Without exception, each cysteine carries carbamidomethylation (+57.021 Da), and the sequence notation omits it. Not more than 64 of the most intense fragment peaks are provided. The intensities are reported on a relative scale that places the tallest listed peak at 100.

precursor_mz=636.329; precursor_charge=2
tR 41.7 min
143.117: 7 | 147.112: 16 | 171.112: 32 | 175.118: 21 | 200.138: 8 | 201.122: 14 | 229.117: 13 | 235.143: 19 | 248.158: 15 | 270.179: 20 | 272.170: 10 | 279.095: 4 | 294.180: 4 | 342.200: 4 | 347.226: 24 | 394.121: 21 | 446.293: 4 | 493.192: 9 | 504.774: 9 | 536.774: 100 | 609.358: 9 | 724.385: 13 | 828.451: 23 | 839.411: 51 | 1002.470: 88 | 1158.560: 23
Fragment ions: y1 (147.112); y2 (248.158); y3 (347.226); y4 (446.293); y5 (609.358); y6 (724.385); y7 (839.411); y8 (1002.470); y10 (1158.560); b2 (171.112); b3 (270.179); a2 (143.117); VT internal (201.122); YD internal (279.095); YDD internal (394.121); VYDD internal (493.192)
Call: LGVYDDYVVTK
Match confidence: 99%
Not ruled out: n/a
Modifications: none
Elemental formula: C59H90N12O19
Monoisotopic mass: 1270.6445 Da
Matched intensity: 62%
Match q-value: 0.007
Order not shown by the fragments: none

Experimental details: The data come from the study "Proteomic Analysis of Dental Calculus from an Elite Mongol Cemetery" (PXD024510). Sample conditions: organism: Homo sapiens; material: dental calculus (archaeological); extract: SP3 protein extraction, trypsin digest. The protease used was trypsin. Instrument of acquisition: Q Exactive.